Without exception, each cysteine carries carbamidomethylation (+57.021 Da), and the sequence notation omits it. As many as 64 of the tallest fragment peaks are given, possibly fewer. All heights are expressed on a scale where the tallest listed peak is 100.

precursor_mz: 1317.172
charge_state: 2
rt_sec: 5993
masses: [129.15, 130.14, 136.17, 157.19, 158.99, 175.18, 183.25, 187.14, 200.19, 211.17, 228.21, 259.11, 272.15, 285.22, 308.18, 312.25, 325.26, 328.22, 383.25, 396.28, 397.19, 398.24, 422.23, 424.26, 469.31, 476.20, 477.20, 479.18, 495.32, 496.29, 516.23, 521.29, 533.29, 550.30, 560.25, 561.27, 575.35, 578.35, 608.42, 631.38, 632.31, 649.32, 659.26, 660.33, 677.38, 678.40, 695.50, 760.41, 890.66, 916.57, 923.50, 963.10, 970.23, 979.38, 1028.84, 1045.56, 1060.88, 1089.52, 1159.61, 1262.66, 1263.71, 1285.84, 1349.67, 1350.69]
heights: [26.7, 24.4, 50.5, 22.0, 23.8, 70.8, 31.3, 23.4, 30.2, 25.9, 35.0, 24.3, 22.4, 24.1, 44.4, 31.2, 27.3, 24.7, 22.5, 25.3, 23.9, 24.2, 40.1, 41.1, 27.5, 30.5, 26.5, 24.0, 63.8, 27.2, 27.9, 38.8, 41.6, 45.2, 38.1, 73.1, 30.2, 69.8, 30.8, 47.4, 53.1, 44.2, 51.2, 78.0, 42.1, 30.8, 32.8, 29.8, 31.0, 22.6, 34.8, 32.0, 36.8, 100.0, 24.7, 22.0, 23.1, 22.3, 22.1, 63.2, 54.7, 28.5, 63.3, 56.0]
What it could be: {"GVNSGYVPLGGVAISPEIYETFAHR": "90%"}
Modified residues: none | Theoretical neutral mass: 2632.3286 Da | Intensity explained: 48% | Backbone bonds with an ion: 11 of 24 | Protein's organism: Mycolicibacterium smegmatis
Assignments:
175.18: y1
312.25: y2
383.25: y3
631.38: y5
760.41: y6
923.50: y7
1262.66: y10
1349.67: y11
979.38: y18^2
1028.84: y19^2
157.19: b2
578.35: b6
677.38: b7
398.24: b5-NH3
560.25: b6-H2O
561.27: b6-NH3
659.26: b7-H2O
660.33: b7-NH3
129.15: a2
550.30: a6
916.57: a10
136.17: immonium Y
1263.71: y10 iso1
1350.69: y11 iso1

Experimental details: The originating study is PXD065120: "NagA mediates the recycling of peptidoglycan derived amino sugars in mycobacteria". In terms of species, the sample is from Mycolicibacterium smegmatis. The sample: material: whole cells; medium: Middlebrook 7H9; time: mid-exponential phase (OD600 0.8); genotype: wild type. The proteins had been digested by trypsin. The mass spectrometer was Orbitrap Fusion. Fragment m/z values are accurate only to about 0.5.